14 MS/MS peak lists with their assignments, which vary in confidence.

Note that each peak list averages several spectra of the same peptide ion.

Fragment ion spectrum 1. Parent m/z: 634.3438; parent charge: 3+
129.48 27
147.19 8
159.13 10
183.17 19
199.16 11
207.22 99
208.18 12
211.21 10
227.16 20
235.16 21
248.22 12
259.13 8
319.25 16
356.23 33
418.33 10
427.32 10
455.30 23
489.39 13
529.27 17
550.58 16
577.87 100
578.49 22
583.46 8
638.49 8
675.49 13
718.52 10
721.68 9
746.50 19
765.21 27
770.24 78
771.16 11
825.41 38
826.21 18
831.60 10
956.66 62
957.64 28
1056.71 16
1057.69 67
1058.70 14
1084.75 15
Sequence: SFQPEEVKPIAWAVATK, 0.99
Mods: none; Elemental formula: C89H137N21O25; Theoretical neutral mass: 1900.0094 Da; Matched intensity: 55%; Bonds covered: 13 of 16; Order not fixed by the main ion series: S1-F2, P9-I10
Interpreted peaks:
* 577.87 = b10++
* 207.22 = a2
* 770.24 = y14++
* 956.66 = y9
* 957.64 = y9 isotope
* 235.16 = b2
* 746.50 = y7
* 319.25 = y3
* 1084.75 = y10
* 675.49 = y6
* 489.39 = y5
* 248.22 = y2
* 418.33 = y4
* 718.52 = b6
* 159.13 = imm(W)
* 721.68 = y13++
* 583.46 = y11-H2O++
* 147.19 = y1

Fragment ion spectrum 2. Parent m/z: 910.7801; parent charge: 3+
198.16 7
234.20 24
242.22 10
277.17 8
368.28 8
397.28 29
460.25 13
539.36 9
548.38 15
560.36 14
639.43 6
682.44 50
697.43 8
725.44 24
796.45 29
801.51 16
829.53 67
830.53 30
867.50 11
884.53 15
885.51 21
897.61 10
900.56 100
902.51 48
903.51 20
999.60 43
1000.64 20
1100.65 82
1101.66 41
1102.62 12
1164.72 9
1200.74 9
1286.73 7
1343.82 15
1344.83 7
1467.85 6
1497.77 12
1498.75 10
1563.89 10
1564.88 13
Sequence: VAAGNYLQTPDADAGSVTVAFGDLYSK, 0.90
Mods: none; Elemental formula: C121H184N30O42; Theoretical neutral mass: 2729.3184 Da; Matched intensity: 61%; Bonds covered: 10 of 26; Order not fixed by the main ion series: V1-A3, G4-A14, S16-V17, G22-L24, S26-K27
Interpreted peaks:
* 900.56 = y8
* 1100.65 = y10
* 829.53 = y7
* 682.44 = y6
* 999.60 = y9
* 1101.66 = y10 isotope
* 830.53 = y7 isotope
* 397.28 = y3
* 234.20 = y2
* 1000.64 = y9 isotope
* 548.38 = a6
* 1343.82 = y13
* 242.22 = b3
* 1286.73 = y12
* 1344.83 = y13 isotope

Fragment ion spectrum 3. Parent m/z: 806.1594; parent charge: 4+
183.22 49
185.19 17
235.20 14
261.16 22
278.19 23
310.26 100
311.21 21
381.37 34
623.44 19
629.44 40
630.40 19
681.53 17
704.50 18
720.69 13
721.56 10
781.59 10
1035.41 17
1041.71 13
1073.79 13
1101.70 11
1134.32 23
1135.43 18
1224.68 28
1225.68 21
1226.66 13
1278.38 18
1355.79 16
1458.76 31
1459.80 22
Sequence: VPIVPYGGATSIEGHTLAPHGGVC[+57.0215]IDMTLMK, 0.90
Mods: carbamidomethylation on C24; Elemental formula: C142H229N37O42S3; Theoretical neutral mass: 3220.6083 Da; Matched intensity: 54%; Bonds covered: 8 of 30; Order not fixed by the main ion series: P2-I3, V4-T10, S11-A18, G21-D26, M27-L29, M30-K31
Interpreted peaks:
* 310.26 = b3
* 381.37 = a4
* 1458.76 = y13
* 1224.68 = y11
* 278.19 = y2
* 1134.32 = y21++
* 261.16 = y2-NH3
* 1459.80 = y13 isotope
* 1225.68 = y11 isotope
* 623.44 = y5
* 681.53 = y12++
* 1041.71 = y30+++
* 781.59 = b16-H2O++

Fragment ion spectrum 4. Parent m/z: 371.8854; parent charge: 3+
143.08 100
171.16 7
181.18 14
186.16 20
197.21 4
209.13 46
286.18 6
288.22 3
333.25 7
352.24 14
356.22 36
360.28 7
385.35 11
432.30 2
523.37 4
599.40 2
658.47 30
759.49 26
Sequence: VLAATVAHFGK, 0.60
Interpreted peaks:
* 143.08 = b3++
* 658.47 = y6
* 759.49 = y7
* 186.16 = y2-H2O

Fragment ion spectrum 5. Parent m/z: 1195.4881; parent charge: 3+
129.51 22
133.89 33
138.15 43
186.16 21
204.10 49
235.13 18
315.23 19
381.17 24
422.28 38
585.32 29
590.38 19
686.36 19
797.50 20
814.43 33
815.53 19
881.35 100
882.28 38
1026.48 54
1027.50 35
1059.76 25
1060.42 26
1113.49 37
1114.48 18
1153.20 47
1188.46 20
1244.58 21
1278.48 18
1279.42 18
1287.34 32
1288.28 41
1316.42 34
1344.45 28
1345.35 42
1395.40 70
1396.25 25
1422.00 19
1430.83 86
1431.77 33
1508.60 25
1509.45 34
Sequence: TSC[+57.0215]GYGVATGGPTAWGLC[+57.0215]YN[+0.9840]HEMSPDQTYC[+57.0215]DK, 0.95
Mods: carbamidomethylation on C3, carbamidomethylation on C18, deamidation on N20 and carbamidomethylation on C30; Elemental formula: C151H218N40O54S4; Theoretical neutral mass: 3583.4425 Da; Matched intensity: 50%; Bonds covered: 16 of 31; Order not fixed by the main ion series: T1-Y5, G6-V7, P12-T13, G16-E22, P25-D26, C30-K32
Interpreted peaks:
* 1430.83 = y25++
* 1395.40 = y24++
* 1026.48 = y8
* 1153.20 = y18++
* 422.28 = y3
* 1113.49 = y9
* 1027.50 = y8 isotope
* 1316.42 = y22++
* 814.43 = y6
* 1287.34 = y21++
* 585.32 = y4
* 1344.45 = y23++
* 1059.76 = y17++
* 1508.60 = y27++
* 1244.58 = y10
* 1188.46 = y19++
* 686.36 = y5
* 815.53 = y6 isotope
* 1114.48 = y9 isotope

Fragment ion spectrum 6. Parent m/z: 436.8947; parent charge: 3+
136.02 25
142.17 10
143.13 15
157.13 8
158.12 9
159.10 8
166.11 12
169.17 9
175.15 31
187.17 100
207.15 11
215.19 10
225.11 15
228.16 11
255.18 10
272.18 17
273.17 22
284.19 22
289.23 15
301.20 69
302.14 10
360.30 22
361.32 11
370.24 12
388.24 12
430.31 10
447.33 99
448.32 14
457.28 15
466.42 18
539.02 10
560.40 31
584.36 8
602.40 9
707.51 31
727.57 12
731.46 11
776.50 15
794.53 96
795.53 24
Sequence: TLYHSFLSANR, 0.99
Mods: none; Elemental formula: C59H89N17O17; Theoretical neutral mass: 1307.6622 Da; Matched intensity: 65%; Bonds covered: 8 of 10; Order not fixed by the main ion series: T1-L2, Y3-H4
Interpreted peaks:
* 187.17 = a2
* 447.33 = y4
* 794.53 = y7
* 560.40 = y5
* 707.51 = y6
* 175.15 = y1
* 136.02 = imm(Y)
* 795.53 = y7 isotope
* 360.30 = y3
* 466.42 = y8++ or b8-H2O++
* 289.23 = y2
* 776.50 = y7-H2O
* 448.32 = y4 isotope
* 731.46 = b6-H2O
* 430.31 = y4-NH3
* 539.02 = y9-H2O++
* 215.19 = b2
* 602.40 = b5
* 584.36 = b5-H2O
* 157.13 = y1-H2O

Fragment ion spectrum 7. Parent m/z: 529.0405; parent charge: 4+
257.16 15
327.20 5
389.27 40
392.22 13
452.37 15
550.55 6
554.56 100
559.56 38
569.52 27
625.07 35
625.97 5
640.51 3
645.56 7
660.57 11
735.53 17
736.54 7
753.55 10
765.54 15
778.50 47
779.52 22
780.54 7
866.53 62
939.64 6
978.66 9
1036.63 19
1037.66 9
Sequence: RGQKPVPGTDVISLFEDVR, 0.90
Mods: none; Elemental formula: C93H153N27O29; Theoretical neutral mass: 2112.1328 Da; Matched intensity: 50%; Bonds covered: 5 of 18; Order not fixed by the main ion series: R1-D10, L14-E16, D17-R19
Interpreted peaks:
* 778.50 = y6
* 389.27 = y3
* 559.56 = b11-H2O++
* 625.07 = b12++
* 779.52 = y6 isotope
* 1036.63 = b10
* 735.53 = a7
* 452.37 = b4-H2O or b9-H2O++
* 257.16 = y2-NH3
* 1037.66 = b10 isotope
* 978.66 = y8
* 550.55 = b5-NH3

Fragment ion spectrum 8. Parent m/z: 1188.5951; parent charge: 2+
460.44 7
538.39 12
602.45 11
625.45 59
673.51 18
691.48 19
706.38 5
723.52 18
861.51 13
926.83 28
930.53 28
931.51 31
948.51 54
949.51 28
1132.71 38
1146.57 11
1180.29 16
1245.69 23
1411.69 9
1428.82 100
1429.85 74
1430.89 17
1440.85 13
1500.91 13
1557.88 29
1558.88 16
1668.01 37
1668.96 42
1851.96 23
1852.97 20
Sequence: SPPENPSPAAPAEPSQPPPPAAAAK, 0.90
Mods: none; Elemental formula: C105H162N28O35; Theoretical neutral mass: 2375.1757 Da; Matched intensity: 76%; Bonds covered: 6 of 24; Order not fixed by the main ion series: S1-N5, P6-S7, P8-A10, P11-E13, P14-Q16, P19-K25
Interpreted peaks:
* 1428.82 = y15
* 1429.85 = y15 isotope
* 625.45 = y7
* 948.51 = b10
* 1668.96 = y18 isotope
* 1668.01 = y18
* 931.51 = b10-NH3
* 1557.88 = b16
* 930.53 = b10-H2O
* 926.83 = y20++
* 949.51 = b10 isotope
* 1245.69 = b13
* 1851.96 = y20
* 1852.97 = y20 isotope
* 691.48 = b7-H2O
* 1558.88 = b16 isotope
* 1411.69 = b15-H2O

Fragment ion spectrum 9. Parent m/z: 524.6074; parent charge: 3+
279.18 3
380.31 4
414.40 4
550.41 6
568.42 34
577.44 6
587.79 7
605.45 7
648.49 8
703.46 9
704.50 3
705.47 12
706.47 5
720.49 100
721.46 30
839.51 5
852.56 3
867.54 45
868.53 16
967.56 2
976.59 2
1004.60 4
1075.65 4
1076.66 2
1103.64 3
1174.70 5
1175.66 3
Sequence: RTALYDFHVAHGGK, 0.90
Mods: none; Elemental formula: C71H106N22O19; Theoretical neutral mass: 1570.8005 Da; Matched intensity: 92%; Bonds covered: 6 of 13; Order not fixed by the main ion series: R1-Y5, H11-K14
Interpreted peaks:
* 720.49 = b6
* 867.54 = b7
* 568.42 = y6
* 721.46 = b6 isotope
* 868.53 = b7 isotope
* 705.47 = y7
* 703.46 = b6-NH3
* 587.79 = b10++
* 605.45 = b5
* 550.41 = y6-H2O
* 577.44 = a5
* 1174.70 = b10
* 706.47 = y7 isotope
* 414.40 = a4
* 380.31 = y4-H2O
* 1004.60 = b8
* 1103.64 = b9
* 1175.66 = b10 isotope
* 852.56 = y8
* 967.56 = y9

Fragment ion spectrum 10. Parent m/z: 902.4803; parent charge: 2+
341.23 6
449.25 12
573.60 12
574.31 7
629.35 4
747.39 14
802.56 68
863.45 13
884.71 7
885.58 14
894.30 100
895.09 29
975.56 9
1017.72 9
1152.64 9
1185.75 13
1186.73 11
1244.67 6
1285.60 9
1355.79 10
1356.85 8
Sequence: RYEAVGAPMVAVVQSAR, 0.90
Mods: none; Elemental formula: C78H130N24O23S; Theoretical neutral mass: 1802.9461 Da; Matched intensity: 26%; Bonds covered: 6 of 16; Order not fixed by the main ion series: R1-E3, A4-V5, G6-A7, P8-M9, V10-A11, V13-R17
Interpreted peaks:
* 747.39 = b7
* 1185.75 = y12
* 573.60 = b11++
* 449.25 = b3
* 1186.73 = y12 isotope
* 1355.79 = y14
* 975.56 = b9
* 1356.85 = y14 isotope
* 1244.67 = b12

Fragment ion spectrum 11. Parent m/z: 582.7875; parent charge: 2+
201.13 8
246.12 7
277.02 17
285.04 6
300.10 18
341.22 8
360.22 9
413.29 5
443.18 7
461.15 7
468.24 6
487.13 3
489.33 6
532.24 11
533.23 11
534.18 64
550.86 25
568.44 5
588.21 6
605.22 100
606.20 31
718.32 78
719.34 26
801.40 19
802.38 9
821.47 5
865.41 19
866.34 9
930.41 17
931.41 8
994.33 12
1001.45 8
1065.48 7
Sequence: VAEM[+15.9949]LASSNAR, 0.99
Mods: oxidation on M4; Elemental formula: C46H81N15O18S; Theoretical neutral mass: 1163.5605 Da; Matched intensity: 69%; Bonds covered: 8 of 10; Order not fixed by the main ion series: A10-R11
Interpreted peaks:
* 605.22 = y6
* 718.32 = y7
* 534.18 = y5
* 606.20 = y6 isotope
* 719.34 = y7 isotope
* 865.41 = y8
* 300.10 = b3
* 994.33 = y9
* 532.24 = a5
* 866.34 = y8 isotope
* 360.22 = y3
* 1065.48 = y10
* 246.12 = y2
* 588.21 = y6-NH3

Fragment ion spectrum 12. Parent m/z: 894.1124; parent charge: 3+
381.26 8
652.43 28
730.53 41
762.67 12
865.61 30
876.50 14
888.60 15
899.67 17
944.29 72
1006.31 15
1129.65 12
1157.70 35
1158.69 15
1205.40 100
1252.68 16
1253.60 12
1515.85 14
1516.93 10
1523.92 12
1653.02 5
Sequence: RPPPPANPATGTPSSSHYAAAPAPDPR, 0.90
Mods: none; Elemental formula: C117H178N36O37; Theoretical neutral mass: 2679.3154 Da; Matched intensity: 95%; Bonds covered: 9 of 26; Order not fixed by the main ion series: R1-N7, P8-T12, P13-S15, P22-D25, P26-R27
Interpreted peaks:
* 1205.40 = b25++
* 944.29 = b19++
* 730.53 = b7
* 1157.70 = b12
* 865.61 = y9
* 652.43 = y6
* 899.67 = b18-H2O++
* 1252.68 = y12
* 888.60 = p-H2O+++
* 1158.69 = b12 isotope
* 1006.31 = b21-H2O++
* 1515.85 = b16
* 1523.92 = y15
* 1129.65 = a12
* 762.67 = y15++
* 1253.60 = y12 isotope
* 1516.93 = b16 isotope
* 1653.02 = b17

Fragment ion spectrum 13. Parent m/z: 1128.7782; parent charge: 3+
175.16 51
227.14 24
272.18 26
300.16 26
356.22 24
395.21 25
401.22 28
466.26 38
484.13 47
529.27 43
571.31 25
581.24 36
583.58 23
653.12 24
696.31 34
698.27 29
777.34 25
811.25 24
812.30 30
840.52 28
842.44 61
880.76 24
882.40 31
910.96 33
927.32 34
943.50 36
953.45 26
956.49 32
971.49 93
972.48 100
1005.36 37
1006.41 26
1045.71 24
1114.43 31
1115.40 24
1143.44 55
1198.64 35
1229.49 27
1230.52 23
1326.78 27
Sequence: SDRQPSEEPEEQVDLEGDDDGMDDDDAGYR, 0.90
Mods: none; Elemental formula: C133H198N38O64S; Theoretical neutral mass: 3383.3128 Da; Matched intensity: 24%; Bonds covered: 9 of 29; Order not fixed by the main ion series: S1-D19, M22-D23, G28-Y29
Interpreted peaks:
* 175.16 = y1
* 529.27 = y9++
* 466.26 = y4
* 581.24 = y5
* 696.31 = y6
* 1114.43 = y10
* 1229.49 = y11
* 395.21 = y3
* 811.25 = y7
* 1230.52 = y11 isotope

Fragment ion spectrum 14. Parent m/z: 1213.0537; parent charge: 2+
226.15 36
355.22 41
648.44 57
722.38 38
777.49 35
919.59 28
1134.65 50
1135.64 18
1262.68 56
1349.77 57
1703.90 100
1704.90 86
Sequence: SEGVSFDPQESGANTAAELSTAEK, 0.90
Mods: none; Elemental formula: C100H157N27O43; Theoretical neutral mass: 2424.0929 Da; Matched intensity: 94%; Bonds covered: 7 of 23; Order not fixed by the main ion series: S1-D7, P8-E10, G12-A13, N14-T15, L19-K24
Interpreted peaks:
* 1703.90 = y17
* 1704.90 = y17 isotope
* 648.44 = y6
* 1349.77 = y14
* 1262.68 = y13
* 1134.65 = y11
* 355.22 = b4-H2O
* 722.38 = b7
* 777.49 = y7
* 919.59 = y9
* 1135.64 = y11 isotope

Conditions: Sample origin: Zea mays. Fragmented by HCD. Fragment masses are of low resolution, good to about 0.5 m/z.